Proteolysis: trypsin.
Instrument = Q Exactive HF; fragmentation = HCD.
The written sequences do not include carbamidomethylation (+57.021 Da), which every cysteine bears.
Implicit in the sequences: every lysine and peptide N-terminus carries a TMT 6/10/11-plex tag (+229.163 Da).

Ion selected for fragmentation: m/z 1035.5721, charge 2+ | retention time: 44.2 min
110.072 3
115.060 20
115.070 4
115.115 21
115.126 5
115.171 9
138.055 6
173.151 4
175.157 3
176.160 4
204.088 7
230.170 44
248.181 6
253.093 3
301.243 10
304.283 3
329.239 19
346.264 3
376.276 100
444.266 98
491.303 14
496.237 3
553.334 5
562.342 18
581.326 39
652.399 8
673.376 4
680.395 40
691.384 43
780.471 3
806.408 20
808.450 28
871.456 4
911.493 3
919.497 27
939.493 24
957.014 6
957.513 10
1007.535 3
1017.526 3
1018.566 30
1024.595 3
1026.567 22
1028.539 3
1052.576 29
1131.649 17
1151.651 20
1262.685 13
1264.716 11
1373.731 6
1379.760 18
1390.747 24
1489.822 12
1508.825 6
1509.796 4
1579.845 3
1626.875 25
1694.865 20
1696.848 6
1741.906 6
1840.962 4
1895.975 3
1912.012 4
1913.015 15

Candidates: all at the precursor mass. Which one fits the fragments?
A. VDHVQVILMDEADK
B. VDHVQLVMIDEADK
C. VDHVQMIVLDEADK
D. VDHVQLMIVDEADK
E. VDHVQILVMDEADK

It is C, VDHVQMIVLDEADK. Ion matches (b and y): 21 for A, 23 for B, 26 for C, 23 for D and 21 for E.

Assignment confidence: 0.99
Assigned peaks:
y1: 376.276
b2: 444.266
tag ion: 230.170
y4: 691.384
b4: 680.395
b3: 581.326
y7: 1018.566
b7: 1052.576
b5: 808.450
y6: 919.497
y12: 1626.875
y10: 1390.747
b6: 939.493
precursor-H2O++: 1026.567
b13: 1694.865
y5: 806.408
b8: 1151.651
b1: 329.239
b10: 1379.760
y3: 562.342
y8: 1131.649
y2: 491.303
y9: 1262.685
y11: 1489.822
b9: 1264.716
a1: 301.243
a4: 652.399
y10-NH3: 1373.731
y13: 1741.906
a3: 553.334
y13++: 871.456
y4-H2O: 673.376
a6: 911.493
internal DH: 253.093
internal HVQM: 496.237
b12: 1579.845
imm H: 110.072